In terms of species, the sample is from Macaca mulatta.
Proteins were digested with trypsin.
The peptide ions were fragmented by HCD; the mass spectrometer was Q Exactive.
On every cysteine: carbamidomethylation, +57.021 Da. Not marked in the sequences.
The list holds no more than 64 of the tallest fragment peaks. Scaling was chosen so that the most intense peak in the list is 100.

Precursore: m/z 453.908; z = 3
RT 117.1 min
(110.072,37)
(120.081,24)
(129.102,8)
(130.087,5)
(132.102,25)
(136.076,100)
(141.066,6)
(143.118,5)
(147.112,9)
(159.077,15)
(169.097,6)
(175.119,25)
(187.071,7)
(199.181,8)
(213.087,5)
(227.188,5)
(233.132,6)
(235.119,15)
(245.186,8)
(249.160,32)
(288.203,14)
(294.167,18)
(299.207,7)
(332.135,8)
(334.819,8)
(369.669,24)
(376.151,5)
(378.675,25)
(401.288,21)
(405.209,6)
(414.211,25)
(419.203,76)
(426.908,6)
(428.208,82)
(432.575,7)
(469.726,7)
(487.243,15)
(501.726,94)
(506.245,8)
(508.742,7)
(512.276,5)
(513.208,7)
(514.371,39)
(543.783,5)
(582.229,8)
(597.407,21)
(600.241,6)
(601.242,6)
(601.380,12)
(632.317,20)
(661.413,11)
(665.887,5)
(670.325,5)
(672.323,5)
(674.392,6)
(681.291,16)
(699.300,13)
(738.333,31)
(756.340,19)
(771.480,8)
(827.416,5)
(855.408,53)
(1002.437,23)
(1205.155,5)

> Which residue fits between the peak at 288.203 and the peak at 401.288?
The gap amounts to 113.085; the matching residue is leucine or isoleucine (L/I) at residue mass 113.084.

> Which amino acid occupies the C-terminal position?
R = arginine.

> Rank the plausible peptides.
HPDYSVM[Oxidation]LLLR
ID confidence: almost certain

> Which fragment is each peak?
136.076: imm(Y), 514.371: y4, 110.072: imm(H), 175.119: y1, 597.407: y5-CH4SO, 401.288: y3, 235.119: b2, 288.203: y2, 332.135: b3-H2O, 582.229: b5-H2O, 432.575: p-CH4SO³⁺, 513.208: b4, 600.241: b5, 376.151: int. PDY

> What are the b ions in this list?
b2, b4 and b5.

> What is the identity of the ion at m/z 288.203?
At m/z 288.203: y2, corresponding to the last 2 residues (LR), charge 1+.

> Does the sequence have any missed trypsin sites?
No.

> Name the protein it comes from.
Albumin (ALB, Q28522), residues 354 to 364; the same sequence is also encoded elsewhere (other genes: 1).